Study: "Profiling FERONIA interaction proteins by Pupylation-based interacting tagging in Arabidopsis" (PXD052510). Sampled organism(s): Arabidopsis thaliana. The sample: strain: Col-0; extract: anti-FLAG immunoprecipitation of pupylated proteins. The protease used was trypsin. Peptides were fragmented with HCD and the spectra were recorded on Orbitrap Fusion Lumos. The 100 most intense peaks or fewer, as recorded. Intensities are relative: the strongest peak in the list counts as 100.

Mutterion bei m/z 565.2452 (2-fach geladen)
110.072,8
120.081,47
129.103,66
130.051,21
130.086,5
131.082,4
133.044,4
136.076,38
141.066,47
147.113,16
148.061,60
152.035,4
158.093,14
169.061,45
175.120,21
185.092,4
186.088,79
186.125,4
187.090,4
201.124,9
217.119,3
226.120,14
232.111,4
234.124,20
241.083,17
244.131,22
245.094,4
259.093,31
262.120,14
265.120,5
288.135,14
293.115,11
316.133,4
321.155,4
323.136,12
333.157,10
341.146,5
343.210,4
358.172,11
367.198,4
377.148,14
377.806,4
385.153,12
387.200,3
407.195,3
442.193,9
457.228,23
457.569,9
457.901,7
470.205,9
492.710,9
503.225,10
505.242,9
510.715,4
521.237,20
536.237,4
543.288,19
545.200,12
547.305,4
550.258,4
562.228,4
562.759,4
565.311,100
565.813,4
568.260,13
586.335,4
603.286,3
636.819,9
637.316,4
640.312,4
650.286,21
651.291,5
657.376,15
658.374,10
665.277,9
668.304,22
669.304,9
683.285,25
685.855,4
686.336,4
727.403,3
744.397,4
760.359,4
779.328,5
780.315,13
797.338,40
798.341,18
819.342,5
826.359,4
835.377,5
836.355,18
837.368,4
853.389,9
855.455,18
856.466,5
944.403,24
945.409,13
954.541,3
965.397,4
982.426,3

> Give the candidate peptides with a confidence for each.
ANFNDKYEE (99%)

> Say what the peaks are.
120.081 (Imm-F), 130.051 (y1-18), 136.076 (Imm-Y), 148.061 (y1), 158.093 (a2), 169.061 (b2-17), 186.088 (b2), 187.090 (b2 M+1), 234.124 (NF-28 internal), 244.131 (DK internal), 259.093 (y2-18), 262.120 (NF internal), 265.120 (YE-28 internal), 293.115 (YE internal), 316.133 (b3-17), 333.157 (b3), 358.172 (NDK internal), 377.148 (FND internal), 407.195 (DKY internal), 505.242 (FNDK internal), 521.237 (NDKY internal), 536.237 (DKYE internal), 545.200 (b5-17), 550.258 (y4-18), 562.228 (b5), 568.260 (y4), 665.277 (y5-18), 683.285 (y5), 779.328 (y6-18), 780.315 (y6-17), 797.338 (y6), 798.341 (y6 M+1), 835.377 (b7-18), 836.355 (b7-17), 853.389 (b7), 944.403 (y7), 945.409 (y7 M+1), 965.397 (b8-17), 982.426 (b8)